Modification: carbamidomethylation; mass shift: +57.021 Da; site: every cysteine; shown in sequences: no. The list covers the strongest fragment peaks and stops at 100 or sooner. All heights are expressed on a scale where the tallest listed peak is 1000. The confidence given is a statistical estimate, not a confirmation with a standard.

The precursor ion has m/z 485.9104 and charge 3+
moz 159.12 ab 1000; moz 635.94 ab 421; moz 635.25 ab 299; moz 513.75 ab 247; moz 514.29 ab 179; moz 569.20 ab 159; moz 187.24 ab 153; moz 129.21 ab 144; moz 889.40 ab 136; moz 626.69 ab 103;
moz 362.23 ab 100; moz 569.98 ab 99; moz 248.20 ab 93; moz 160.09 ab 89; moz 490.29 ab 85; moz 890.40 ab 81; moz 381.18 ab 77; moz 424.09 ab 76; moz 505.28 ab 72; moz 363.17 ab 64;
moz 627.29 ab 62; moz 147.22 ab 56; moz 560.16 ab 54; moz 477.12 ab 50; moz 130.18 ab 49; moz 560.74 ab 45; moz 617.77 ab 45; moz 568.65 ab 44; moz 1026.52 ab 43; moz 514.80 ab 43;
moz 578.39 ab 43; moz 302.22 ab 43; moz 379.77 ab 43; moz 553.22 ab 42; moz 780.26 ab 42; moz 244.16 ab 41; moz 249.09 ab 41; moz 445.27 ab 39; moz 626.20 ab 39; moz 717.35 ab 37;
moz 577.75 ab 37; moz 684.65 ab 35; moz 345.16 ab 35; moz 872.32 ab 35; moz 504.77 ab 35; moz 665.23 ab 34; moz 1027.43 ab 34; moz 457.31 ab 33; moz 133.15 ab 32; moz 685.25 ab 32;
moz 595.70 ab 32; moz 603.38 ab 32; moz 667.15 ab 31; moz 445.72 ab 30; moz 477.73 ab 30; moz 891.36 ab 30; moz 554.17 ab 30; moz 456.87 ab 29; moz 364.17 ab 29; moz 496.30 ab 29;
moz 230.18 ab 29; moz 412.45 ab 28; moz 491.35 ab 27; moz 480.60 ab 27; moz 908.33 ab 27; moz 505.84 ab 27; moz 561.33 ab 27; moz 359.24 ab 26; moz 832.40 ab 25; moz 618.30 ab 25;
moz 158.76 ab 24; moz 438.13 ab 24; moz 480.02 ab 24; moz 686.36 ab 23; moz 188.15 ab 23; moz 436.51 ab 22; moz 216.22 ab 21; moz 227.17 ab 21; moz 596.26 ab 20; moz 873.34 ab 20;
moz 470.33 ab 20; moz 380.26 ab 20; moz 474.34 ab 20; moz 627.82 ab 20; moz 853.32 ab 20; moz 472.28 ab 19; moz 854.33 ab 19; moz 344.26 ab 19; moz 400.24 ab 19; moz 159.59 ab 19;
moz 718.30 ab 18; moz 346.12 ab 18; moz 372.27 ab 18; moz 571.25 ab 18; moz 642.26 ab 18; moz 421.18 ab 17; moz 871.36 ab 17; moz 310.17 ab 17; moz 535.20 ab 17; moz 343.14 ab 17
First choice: SVDQHGDNLKNTK (very strong, 99%)
Backbone bonds with an ion: 10 of 12
Taxon: Homo sapiens
Peptide ends: one end was not made by the enzyme
Order not shown by the fragments: S1-V2, D3-Q4
Peak labels:
- a2, 159.12
- y11++, 635.25
- y9++, 513.75
- y10-H2O++ or y10-NH3++, 569.20
- b2, 187.24
- y1-H2O, 129.21
- y8, 889.40
- y11-H2O++ or y11-NH3++, 626.69
- y3, 362.23
- y2, 248.20
- y4, 490.29
- y8 isotope, 890.40
- y1, 147.22
- y9, 1026.52
- y6, 717.35
- y9 isotope, 1027.43
- y5, 603.38
- y2-H2O, 230.18
- y4 isotope, 491.35
- y7, 832.40
- y6 isotope, 718.30

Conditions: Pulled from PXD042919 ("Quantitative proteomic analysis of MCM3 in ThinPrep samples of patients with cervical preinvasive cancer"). Biological source: Homo sapiens. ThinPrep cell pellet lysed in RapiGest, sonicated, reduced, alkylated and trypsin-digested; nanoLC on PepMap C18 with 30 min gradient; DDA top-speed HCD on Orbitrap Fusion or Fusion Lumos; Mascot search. Conditions of this sample: material: cervical cytology cells (ThinPrep liquid-based sample); method: Orbitrap Fusion Lumos, DDA. Peptides were produced with trypsin as the protease. Fragment m/z values are accurate only to about 0.5.